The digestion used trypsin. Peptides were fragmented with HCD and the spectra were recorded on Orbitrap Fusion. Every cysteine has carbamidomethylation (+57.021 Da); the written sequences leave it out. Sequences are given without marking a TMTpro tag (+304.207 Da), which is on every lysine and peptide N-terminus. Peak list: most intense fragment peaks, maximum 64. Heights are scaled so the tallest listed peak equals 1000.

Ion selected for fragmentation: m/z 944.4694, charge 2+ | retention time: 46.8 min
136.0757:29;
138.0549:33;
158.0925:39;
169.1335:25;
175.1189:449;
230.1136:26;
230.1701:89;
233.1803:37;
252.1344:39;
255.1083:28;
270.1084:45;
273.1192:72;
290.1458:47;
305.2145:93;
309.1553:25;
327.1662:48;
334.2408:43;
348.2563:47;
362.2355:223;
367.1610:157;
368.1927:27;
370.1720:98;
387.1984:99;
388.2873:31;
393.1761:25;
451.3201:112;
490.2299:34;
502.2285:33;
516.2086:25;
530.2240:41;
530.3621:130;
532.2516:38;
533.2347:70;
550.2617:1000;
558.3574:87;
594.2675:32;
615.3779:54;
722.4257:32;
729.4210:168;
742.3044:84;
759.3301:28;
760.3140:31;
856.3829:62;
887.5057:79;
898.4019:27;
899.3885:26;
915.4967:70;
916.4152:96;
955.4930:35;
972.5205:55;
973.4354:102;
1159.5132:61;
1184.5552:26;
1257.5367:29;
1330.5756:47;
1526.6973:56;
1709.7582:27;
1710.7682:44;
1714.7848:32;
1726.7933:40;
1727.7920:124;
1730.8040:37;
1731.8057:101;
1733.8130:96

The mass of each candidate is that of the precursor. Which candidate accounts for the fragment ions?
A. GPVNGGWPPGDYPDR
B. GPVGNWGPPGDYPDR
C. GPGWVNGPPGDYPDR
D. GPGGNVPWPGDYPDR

Best fit: B
Ion matches (b and y): 12 for A, 15 for B, 10 for C and 6 for D.

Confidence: 99%
Fragment assignments:
  136.0757 imm Y
  158.0925 y1-NH3
  175.1189 y1
  252.1344 int. GPP
  270.1084 int. PGD
  273.1192 y2-NH3
  290.1458 y2
  305.2145 tag ion
  309.1553 int. GPPG
  334.2408 a1
  362.2355 b1
  367.1610 int. PPGD
  368.1927 int. PVGN
  370.1720 y3-NH3
  387.1984 y3
  530.2240 int. PPGDY
  530.3621 a3
  532.2516 y4-H2O
  533.2347 y4-NH3
  550.2617 y4
  558.3574 b3
  615.3779 b4
  729.4210 b5
  887.5057 a6
  898.4019 y8-H2O
  899.3885 y8-NH3
  915.4967 b6
  916.4152 y8
  955.4930 b7-NH3
  972.5205 b7
  973.4354 y9
  1159.5132 y10
  1330.5756 y12
  1526.6973 y14